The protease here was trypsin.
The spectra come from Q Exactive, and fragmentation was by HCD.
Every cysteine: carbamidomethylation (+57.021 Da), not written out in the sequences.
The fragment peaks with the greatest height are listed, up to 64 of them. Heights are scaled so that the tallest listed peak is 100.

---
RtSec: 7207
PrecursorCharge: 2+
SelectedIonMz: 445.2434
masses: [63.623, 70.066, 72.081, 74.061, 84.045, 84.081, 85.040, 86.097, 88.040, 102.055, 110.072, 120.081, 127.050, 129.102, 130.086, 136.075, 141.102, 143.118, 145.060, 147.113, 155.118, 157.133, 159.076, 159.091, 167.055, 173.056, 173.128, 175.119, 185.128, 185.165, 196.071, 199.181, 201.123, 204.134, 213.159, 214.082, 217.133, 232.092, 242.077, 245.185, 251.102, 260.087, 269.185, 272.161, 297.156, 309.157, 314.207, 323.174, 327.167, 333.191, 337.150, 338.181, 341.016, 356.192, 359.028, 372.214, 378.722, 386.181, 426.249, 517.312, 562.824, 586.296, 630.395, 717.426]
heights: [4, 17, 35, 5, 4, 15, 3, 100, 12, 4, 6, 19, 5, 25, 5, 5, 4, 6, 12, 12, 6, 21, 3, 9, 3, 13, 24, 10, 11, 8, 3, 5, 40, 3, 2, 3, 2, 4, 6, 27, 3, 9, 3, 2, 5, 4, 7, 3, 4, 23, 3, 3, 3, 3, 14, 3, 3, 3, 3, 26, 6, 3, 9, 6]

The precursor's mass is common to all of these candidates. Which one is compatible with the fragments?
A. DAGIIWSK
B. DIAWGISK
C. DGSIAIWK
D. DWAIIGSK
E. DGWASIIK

C.

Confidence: high, 99%
Peak identities: 84.081 is Imm-K-NH3; 86.097 is Imm-L/I; 88.040 is a1; 129.102 is y1-H2O; 130.086 is y1-NH3; 145.060 is a2; 147.113 is y1; 159.091 is Imm-W; 173.056 is b2; 232.092 is a3; 242.077 is b3-H2O; 260.087 is b3; 272.161 is int. SIA; 333.191 is y2; 378.722 is y7-H2O^2; 517.312 is y4; 630.395 is y5; 717.426 is y6